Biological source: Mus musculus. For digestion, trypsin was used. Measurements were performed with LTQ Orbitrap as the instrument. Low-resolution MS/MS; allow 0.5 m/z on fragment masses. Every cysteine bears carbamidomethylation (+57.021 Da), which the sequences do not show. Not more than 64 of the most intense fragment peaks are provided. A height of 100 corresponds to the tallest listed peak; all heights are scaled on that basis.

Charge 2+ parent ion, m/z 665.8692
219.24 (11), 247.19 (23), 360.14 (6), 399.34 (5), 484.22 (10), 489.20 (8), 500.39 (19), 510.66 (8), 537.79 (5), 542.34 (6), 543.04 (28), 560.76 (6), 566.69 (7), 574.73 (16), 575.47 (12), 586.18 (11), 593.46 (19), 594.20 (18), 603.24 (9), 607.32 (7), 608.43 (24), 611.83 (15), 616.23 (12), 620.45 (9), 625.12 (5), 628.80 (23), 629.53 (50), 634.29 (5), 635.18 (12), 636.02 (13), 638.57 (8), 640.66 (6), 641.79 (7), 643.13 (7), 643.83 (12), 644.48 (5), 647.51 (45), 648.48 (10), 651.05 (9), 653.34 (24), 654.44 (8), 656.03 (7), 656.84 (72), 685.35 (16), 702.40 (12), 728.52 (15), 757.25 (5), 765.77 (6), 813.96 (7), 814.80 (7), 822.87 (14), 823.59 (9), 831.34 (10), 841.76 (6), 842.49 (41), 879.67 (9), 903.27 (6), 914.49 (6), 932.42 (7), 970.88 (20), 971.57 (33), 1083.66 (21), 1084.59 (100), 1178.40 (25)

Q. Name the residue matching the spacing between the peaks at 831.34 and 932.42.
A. The step is 101.08; threonine (T) has residue mass 101.05 and matches it.

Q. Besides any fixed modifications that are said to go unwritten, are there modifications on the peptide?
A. Yes (a heavy SILAC label on K11).

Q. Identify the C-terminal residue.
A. Lysine [K].

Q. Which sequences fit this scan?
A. VFLENVETFVK(+6) (prob. 99%)

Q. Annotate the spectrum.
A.
* 1084.59 = y(9)
* 656.84 = prec-H2O++
* 629.53 = y(5)
* 842.49 = y(7)
* 971.57 = y(8)
* 543.04 = y(9)++
* 247.19 = b(2)
* 500.39 = y(4)
* 685.35 = b(6)-NH3
* 728.52 = y(6)
* 702.40 = b(6)
* 219.24 = a(2)
* 831.34 = b(7)
* 603.24 = b(5)
* 489.20 = b(4)
* 932.42 = b(8)
* 607.32 = y(10)-H2O++
* 360.14 = b(3)
* 914.49 = b(8)-H2O
* 399.34 = y(3)

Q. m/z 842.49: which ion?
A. m/z 842.49 is identified as y(7), representing the last 7 residues (NVETFVK), charge 1+.